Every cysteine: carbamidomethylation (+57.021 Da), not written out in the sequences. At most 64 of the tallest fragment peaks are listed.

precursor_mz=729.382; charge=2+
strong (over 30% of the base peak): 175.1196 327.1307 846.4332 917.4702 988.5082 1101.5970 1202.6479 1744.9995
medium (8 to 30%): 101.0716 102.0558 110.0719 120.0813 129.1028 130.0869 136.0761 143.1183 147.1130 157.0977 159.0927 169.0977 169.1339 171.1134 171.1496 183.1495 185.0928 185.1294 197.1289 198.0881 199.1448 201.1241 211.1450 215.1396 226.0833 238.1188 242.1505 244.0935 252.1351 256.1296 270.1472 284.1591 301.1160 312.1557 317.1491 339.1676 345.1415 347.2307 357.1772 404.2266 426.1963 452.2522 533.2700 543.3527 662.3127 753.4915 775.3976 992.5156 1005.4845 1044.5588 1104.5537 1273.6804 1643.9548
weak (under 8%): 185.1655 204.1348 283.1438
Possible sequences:
#1 SPATLAAALEESAAR (high)
Modifications: none; Calculated monoisotopic mass: 1456.7522 Da; Cleavages seen: 11 of 14; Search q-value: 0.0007; Protein: Regulatory protein AfsR (afsR4, A0ABY3YZ93); Position in protein: 454-468; Taxon: Streptomyces rimosus
Marked peaks: 102.0558 (E immonium) | 157.0977 (a2) | 169.0977 (int PA) | 175.1196 (y1) | 185.0928 (b2) | 185.1294 (int LA) | 197.1289 (int TL-18) | 215.1396 (int TL) | 238.1188 (b3-18) | 252.1351 (int PAT-18) | 256.1296 (b3) | 270.1472 (int PAT) | 339.1676 (b4-18) | 357.1772 (b4) | 404.2266 (y4) | 452.2522 (b5-18) | 533.2700 (y5) | 662.3127 (y6) | 775.3976 (y7) | 846.4332 (y8) | 917.4702 (y9) | 988.5082 (y10) | 1101.5970 (y11) | 1202.6479 (y12) | 1273.6804 (y13)

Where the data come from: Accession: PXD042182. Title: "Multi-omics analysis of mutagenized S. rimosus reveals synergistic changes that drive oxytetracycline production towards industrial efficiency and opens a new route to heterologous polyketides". The analysed material came from Streptomyces rimosus subsp. rimosus. Recorded for this sample: material: cells. The digestion used trypsin. Instrument = Q Exactive HF. Note that fragments of known charge are reported as if singly charged.